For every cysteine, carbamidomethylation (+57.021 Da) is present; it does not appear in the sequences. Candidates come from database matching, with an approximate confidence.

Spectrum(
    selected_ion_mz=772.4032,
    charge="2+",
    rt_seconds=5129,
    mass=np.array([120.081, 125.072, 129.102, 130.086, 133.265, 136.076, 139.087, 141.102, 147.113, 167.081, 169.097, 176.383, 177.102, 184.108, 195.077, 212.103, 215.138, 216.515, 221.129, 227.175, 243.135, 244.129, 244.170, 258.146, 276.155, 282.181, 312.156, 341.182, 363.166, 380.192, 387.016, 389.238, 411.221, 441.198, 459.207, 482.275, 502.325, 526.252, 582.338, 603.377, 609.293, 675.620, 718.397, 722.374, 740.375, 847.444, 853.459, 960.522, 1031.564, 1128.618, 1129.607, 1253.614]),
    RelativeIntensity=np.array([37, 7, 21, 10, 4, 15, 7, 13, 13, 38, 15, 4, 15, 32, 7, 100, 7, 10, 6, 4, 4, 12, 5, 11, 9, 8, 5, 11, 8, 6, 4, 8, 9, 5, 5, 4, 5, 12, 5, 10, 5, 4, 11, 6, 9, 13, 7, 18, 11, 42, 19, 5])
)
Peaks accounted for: 147.113: y1 +K; 276.155: y2 +E; 389.238: y3 +I; 502.325: y4 +L; 603.377: y5 +T; 718.397: y6 +D; 847.444: y7 +E; 960.522: y8 +L; 1031.564: y9 +A; 1128.618: y10 +P; 129.102: y1-H2O; 130.086: y1-NH3; 258.146: y2-H2O; 177.102: a2; 282.181: int PAL; 380.192: int PNPA; 411.221: int PALE; 459.207: int LEDT; 526.252: int PALED; 120.081: immonium F
Proposed peptides:
- GFPNPALEDTLIEK (99%)
Modified residues: none
Calculated monoisotopic mass: 1542.7930 Da
Intensity explained: 41%
Protein: Uncharacterized protein (KXV57_009533, A0A229XUK9)
Residues: 43-56
Protein's organism: Aspergillus fumigatus
Residues the ladder does not order: G1-N4

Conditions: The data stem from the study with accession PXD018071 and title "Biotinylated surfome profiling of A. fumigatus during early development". Sample from Aspergillus fumigatus CEA10. Sample details: strain: CEA10; extract: SDS buffer extract. Enzymatic digestion was performed using trypsin. The measurements were made on Q Exactive HF.